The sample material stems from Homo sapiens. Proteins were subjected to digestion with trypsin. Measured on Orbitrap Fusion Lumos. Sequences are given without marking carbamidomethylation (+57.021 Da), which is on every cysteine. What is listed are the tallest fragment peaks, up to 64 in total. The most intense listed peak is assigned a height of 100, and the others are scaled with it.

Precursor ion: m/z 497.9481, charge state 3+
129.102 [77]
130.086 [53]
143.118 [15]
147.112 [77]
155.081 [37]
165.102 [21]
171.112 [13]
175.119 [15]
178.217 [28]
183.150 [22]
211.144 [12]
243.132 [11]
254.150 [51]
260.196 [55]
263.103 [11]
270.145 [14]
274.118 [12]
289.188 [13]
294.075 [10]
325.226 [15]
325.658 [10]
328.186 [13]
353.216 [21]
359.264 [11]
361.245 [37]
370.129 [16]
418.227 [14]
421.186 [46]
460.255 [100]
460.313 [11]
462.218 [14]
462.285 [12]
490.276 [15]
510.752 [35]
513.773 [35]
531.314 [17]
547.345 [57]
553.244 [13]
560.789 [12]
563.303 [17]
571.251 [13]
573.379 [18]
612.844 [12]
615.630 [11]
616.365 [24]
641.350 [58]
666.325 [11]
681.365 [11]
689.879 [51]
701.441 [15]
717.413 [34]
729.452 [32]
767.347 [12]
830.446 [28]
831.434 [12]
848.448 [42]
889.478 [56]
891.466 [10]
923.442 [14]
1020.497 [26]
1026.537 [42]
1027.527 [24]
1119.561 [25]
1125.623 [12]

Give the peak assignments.
y(1) +K = 147.112 | y(2) +L = 260.196 | y(3) +V = 359.264 | y(5) +QE = 616.365 | y(6) +L = 729.452 | y(7) +C = 889.478 | y(8) +H = 1026.537 | y(8)^2 = 513.773 | y(9)^2 +V = 563.303 | y(10)^2 +V = 612.844 | y(11)^2 +G = 641.350 | y(12)^2 +P = 689.879 | y(12)^3 = 460.255 | b(2) +LP = 211.144 | y(1)-18 = 129.102 | y(1)-17 = 130.086 | y(12)-17^2 = 681.365 | a(2) = 183.150 | int(PGV) = 254.150 | int(PGVV) = 353.216 | int(PGVVH) = 490.276

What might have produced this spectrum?
1. LPGVVHCLQEVLK, probability 99%